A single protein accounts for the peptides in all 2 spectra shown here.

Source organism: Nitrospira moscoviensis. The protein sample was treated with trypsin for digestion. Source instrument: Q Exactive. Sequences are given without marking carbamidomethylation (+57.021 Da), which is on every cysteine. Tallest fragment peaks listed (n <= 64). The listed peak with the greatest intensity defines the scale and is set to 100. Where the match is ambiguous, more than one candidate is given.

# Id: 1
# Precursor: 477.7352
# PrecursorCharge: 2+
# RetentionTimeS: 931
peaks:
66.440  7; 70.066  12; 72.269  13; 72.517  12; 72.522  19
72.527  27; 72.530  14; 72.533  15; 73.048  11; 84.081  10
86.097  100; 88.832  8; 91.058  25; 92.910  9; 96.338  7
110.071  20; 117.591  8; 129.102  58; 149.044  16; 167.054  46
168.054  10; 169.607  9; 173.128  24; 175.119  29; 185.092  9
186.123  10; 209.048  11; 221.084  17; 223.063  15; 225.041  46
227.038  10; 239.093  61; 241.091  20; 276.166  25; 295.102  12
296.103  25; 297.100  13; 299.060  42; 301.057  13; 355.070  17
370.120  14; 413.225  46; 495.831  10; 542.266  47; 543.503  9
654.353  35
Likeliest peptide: [Gln->pyro-Glu]-QTSLEHTR
Chance of being right: 95%
Other possibilities: none
Fragment matches:
86.097	imm(L/I)
110.071	imm(H)
175.119	y(1)
185.092	a(2)
276.166	y(2)
413.225	y(3)
542.266	y(4)

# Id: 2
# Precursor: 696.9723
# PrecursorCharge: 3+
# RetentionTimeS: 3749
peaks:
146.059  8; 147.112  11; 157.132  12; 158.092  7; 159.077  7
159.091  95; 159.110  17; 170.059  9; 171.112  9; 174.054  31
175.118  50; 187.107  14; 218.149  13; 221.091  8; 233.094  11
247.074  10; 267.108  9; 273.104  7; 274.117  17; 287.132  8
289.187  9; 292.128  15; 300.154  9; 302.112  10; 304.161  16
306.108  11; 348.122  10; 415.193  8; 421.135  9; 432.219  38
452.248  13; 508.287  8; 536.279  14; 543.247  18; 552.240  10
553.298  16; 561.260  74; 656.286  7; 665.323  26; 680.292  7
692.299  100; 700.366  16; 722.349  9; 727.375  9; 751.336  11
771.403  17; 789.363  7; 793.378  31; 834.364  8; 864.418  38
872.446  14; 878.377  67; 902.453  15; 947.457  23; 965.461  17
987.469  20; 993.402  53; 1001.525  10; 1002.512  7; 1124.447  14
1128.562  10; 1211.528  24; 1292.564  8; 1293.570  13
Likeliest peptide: LGEVHEGAATMDWMEQER
Chance of being right: 99%
Other possibilities: none
Fragment matches:
158.092	y(1)-NH3
159.091	imm(W)
171.112	b(2)
175.118	y(1)
233.094	internal-TM
247.074	internal-MD
267.108	internal-HE
274.117	internal-DW-CO
287.132	y(2)-NH3
300.154	b(3)
302.112	internal-DW
304.161	y(2)
348.122	internal-TMD
415.193	y(3)-NH3
432.219	y(3)
508.287	a(5)
536.279	b(5)
543.247	y(4)-H2O
561.260	y(4)
665.323	b(6)
692.299	y(5)
722.349	b(7)
793.378	b(8)
864.418	b(9)
878.377	y(6)
947.457	b(10)-H2O
965.461	b(10)
993.402	y(7)
1124.447	y(8)
1211.528	b(12)

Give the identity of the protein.
Elongation factor G (fusA, A0A0K2G9I2).

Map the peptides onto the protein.
QTSLEHTR (4-11), LGEVHEGAATMDWMEQER (40-57).

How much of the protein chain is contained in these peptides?
The protein has 693 residues and they cover 26 of them (4%).